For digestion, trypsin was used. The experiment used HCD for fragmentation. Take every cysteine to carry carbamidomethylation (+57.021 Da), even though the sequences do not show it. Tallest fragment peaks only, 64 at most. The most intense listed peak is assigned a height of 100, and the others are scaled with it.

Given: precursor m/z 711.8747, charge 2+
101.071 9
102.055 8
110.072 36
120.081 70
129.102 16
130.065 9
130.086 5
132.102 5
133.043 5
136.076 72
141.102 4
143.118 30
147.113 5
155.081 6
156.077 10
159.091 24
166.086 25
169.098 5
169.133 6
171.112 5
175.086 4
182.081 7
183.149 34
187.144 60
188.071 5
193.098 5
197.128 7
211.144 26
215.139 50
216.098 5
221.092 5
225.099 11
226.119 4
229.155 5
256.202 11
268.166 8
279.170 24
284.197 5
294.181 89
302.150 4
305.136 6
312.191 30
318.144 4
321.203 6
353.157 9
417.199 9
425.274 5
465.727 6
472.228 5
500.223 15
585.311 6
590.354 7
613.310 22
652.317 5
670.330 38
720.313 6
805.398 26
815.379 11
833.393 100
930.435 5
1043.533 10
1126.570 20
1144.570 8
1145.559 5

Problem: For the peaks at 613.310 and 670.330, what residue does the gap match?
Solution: Spacing 57.020 -> glycine (G), residue mass 57.021.

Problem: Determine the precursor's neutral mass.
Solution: 1421.735 Da, found by subtracting 1.00728 from the m/z and multiplying the difference by 2.

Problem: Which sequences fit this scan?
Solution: HSQFIGYPITLF
Confidence in the match: very strong, 99%

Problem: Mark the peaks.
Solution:
ion	m/z
Q immonium	101.071
H immonium	110.072
F immonium	120.081
Y immonium	136.076
internal IG-28	143.118
y1	166.086
internal IG	171.112
internal PI-28	183.149
internal IT-28	187.144
internal GY-28	193.098
internal IT-18	197.128
internal PI	211.144
internal IT	215.139
internal SQ	216.098
internal GY	221.092
b2	225.099
y2	279.170
internal PIT-18	294.181
internal PIT	312.191
internal GYP	318.144
b3	353.157
b7^2	417.199
internal PITL	425.274
b8^2	465.727
a4	472.228
b4	500.223
a5	585.311
y5	590.354
b5	613.310
b6-18	652.317
b6	670.330
a7	805.398
b7-18	815.379
b7	833.393
b9	1043.533
b10-18	1126.570
b10	1144.570

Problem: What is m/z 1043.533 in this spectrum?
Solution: The ion b9 accounts for m/z 1043.533: the first 9 residues (HSQFIGYPI), charge 1+.

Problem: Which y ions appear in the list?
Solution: y1, y2 and y5.

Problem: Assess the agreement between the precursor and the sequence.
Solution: Referenced to the computed m/z of 711.8744, the error is +0.4 ppm.